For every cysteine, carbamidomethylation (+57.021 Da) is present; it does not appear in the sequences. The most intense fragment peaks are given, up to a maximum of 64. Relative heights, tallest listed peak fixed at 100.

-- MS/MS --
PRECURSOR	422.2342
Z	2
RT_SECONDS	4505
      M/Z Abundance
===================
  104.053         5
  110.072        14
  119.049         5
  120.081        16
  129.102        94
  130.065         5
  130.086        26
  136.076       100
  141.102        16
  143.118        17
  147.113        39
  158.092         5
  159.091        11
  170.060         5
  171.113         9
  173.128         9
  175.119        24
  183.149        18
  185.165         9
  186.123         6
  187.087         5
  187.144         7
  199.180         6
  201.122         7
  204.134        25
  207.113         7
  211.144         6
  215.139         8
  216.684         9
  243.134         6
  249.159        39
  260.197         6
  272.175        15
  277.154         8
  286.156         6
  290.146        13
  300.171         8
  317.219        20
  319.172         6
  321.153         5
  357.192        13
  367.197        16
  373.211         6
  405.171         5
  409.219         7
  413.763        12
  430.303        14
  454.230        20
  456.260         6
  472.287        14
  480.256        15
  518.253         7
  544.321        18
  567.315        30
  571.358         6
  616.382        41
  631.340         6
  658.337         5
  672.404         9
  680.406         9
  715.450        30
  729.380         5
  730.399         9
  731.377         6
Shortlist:
#1 YLISYGK 99%
Calculated monoisotopic mass: 842.4538 Da
Mass error: +0.0 ppm
Share of listed intensity explained: 42%
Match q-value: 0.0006
Source protein: Inactive phospholipase C-like protein 2 (PLCL2, Q9UPR0)
Position in protein: 248-254
Taxon: Homo sapiens
Order not fixed by the main ion series: Y1-L2
What each peak is:
129.102,y1-H2O
130.086,y1-NH3
136.076,immonium Y
147.113,y1
186.123,y2-H2O
204.134,y2
249.159,a2
277.154,b2
367.197,y3
454.230,y4
567.315,y5
Likely interfering peptide: KVWIGIK, charge 2, m/z 422.28; its peaks: y2 260.197, y3 317.219, y4 430.303, y5 616.382, y6 715.450

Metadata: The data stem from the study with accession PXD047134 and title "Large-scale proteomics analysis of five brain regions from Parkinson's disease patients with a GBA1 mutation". The biological source of the sample is Homo sapiens. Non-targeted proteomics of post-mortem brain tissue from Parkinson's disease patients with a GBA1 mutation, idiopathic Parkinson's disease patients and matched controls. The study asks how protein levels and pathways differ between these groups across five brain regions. Sample conditions: material: brain tissue; clinical group: idiopathic Parkinson's disease. Digestion of the proteins employed trypsin. Acquisition: HCD on Q Exactive HF.